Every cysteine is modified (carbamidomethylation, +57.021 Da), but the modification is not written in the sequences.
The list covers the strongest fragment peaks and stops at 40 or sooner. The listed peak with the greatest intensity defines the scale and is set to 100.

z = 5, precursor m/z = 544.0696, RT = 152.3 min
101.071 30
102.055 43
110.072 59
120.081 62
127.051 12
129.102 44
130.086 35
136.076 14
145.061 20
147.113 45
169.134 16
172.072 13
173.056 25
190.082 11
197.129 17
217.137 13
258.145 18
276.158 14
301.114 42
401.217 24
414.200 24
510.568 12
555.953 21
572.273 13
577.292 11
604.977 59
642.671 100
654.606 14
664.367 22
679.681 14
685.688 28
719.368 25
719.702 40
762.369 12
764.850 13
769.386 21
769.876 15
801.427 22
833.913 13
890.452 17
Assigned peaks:
m/z 147.113: y1
m/z 276.158: y2
m/z 664.367: y5
m/z 801.427: y6
m/z 401.217: y6^2+
m/z 577.292: y9^2+
m/z 555.953: y13^3+
m/z 604.977: y14^3+
m/z 642.671: y15^3+
m/z 685.688: y16^3+
m/z 719.368: y17^3+
m/z 173.056: b2
m/z 301.114: b3
m/z 414.200: b4
m/z 129.102: y1-H2O
m/z 130.086: y1-NH3
m/z 258.145: y2-H2O
m/z 145.061: a2
m/z 101.071: imm Q
m/z 102.055: imm E
m/z 110.072: imm H
m/z 120.081: imm F
m/z 719.702: y17^3+ isotope
First choice: DGQLM[+15.9949]TELFNRLESQHHFQIEK
Confidence: 0.99
Competing matches: n/a
Modified residues: oxidation on M5 | Formula: C118H182N34O38S | Cleavages seen: 13 of 21

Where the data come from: Sampled organism(s): Homo sapiens. Sample details: method: Q Exactive, LC-MS/MS. Protease: trypsin. Fragment ions were generated by HCD.